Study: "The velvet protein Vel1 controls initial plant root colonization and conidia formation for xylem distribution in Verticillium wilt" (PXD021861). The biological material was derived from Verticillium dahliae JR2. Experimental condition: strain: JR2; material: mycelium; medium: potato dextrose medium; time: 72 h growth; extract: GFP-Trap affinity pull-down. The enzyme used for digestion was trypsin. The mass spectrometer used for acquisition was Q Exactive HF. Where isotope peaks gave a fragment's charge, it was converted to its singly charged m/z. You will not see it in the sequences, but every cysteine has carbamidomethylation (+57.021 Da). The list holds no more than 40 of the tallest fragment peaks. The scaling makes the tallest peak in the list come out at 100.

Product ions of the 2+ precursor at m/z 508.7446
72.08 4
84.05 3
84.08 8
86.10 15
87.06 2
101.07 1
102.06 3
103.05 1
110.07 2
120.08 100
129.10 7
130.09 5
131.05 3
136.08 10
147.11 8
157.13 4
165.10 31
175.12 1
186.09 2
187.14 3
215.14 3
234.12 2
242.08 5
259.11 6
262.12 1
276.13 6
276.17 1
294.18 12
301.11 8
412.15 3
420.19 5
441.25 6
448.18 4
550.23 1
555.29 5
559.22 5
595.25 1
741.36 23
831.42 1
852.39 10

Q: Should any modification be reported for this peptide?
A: Negative.

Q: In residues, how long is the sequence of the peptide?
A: Residue count: 8.

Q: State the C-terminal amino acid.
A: K (lysine).

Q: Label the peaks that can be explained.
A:
147.11	y1 +K
294.18	y2 +F
441.25	y3 +F
555.29	y4 +N
741.36	y6 +GE
276.13	b2 +FQ
129.10	y1-H2O
130.09	y1-NH3
852.39	y7-NH3
259.11	b2-NH3
559.22	b5-NH3
234.12	internal NF-CO
262.12	internal NF
301.11	internal GEN
448.18	internal GENF
84.05	imm(E-H2O)
84.08	imm(K-NH3)
87.06	imm(N)
101.07	imm(Q)
102.06	imm(E)
120.08	imm(F)

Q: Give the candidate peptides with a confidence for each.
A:
#1 FQGENFFK, probability 0.99

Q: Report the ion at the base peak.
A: m/z 120.08 is labelled imm(F), which refers to the immonium ion of phenylalanine.

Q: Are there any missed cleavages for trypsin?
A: No site was missed.

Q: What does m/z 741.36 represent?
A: m/z 741.36: y6, the last 6 residues (GENFFK), charge 1+.

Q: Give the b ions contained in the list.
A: b2.